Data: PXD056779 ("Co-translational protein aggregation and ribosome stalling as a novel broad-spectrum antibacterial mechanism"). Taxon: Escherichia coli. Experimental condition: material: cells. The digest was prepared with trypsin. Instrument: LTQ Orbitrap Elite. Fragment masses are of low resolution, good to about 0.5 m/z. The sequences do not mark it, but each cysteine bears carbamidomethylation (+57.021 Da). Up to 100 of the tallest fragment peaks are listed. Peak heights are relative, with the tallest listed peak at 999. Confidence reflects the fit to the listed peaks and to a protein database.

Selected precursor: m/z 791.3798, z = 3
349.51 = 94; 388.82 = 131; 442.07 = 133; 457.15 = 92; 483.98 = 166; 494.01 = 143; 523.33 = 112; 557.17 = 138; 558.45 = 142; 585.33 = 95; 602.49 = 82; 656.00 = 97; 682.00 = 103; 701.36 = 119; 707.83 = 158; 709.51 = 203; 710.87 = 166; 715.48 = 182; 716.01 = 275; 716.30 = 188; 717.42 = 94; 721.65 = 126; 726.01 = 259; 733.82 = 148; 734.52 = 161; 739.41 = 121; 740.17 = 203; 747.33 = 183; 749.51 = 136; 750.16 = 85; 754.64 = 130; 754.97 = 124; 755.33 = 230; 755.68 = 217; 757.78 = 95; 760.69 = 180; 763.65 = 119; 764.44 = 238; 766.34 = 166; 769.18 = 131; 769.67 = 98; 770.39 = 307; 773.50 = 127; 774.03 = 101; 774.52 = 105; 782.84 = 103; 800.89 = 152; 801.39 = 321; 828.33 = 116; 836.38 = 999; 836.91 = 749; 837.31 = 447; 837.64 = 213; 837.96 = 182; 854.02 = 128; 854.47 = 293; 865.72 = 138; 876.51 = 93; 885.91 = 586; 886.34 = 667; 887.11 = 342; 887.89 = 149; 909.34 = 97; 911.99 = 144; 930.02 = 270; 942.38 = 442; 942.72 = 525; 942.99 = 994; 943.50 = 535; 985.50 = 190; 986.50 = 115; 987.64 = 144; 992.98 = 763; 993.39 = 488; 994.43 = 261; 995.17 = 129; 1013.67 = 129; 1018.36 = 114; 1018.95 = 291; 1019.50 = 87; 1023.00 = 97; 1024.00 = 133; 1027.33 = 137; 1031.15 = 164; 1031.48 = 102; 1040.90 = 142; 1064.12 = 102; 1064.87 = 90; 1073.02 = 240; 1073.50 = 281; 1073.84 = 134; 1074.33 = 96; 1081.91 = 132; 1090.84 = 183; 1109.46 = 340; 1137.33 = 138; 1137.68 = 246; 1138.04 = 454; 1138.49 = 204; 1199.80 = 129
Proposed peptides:
* VGACTLVAADSETVDRAFSQM(+15.99)K (prob. 90%)
Mods: oxidation on M21 | Precursor error: +1.2 ppm | Intensity explained: 18% | Cleavages seen: 9 of 21 | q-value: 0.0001 | From protein: Aspartate aminotransferase (aspC, P00509) | Location: 255-276
Peak labels:
mz,ion
523.33,b11++
701.36,b7+
707.83,y12++
800.89,y14++
836.38,y15++
886.34,y16++
942.72,y17++
992.98,y18++
1073.02,y19++
1137.33,y21++